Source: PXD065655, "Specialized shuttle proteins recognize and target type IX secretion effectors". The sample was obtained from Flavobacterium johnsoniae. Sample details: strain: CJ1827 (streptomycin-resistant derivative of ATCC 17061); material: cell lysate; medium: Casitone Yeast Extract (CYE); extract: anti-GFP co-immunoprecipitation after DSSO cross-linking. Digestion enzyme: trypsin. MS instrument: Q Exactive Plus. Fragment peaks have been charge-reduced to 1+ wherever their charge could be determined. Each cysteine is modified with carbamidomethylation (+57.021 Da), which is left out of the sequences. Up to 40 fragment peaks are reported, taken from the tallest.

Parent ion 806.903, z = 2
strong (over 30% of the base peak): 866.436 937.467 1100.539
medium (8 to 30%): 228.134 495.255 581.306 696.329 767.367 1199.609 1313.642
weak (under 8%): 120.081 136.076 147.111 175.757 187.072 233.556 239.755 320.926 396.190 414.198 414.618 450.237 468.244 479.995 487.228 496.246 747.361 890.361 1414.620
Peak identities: 581.306 y5 | 696.329 y6 | 767.367 y7 | 866.436 y8 | 937.467 y9 | 1100.539 y10 | 1199.609 y11 | 1313.642 y12 | 187.072 b2 | 414.198 b4 | 747.361 b7 | 396.190 b4-H2O | 495.255 b5-H2O | 496.246 b5-NH3 | 228.134 int. LN | 136.076 Imm-Y
Top hit: EGLNVYAVADGYVSR [high, 99%]
Modified residues: none
Calculated monoisotopic mass: 1611.7893 Da
Matched intensity: 83%
Protein's organism: Flavobacterium johnsoniae
Order not fixed by the main ion series: E1-G2, G11-R15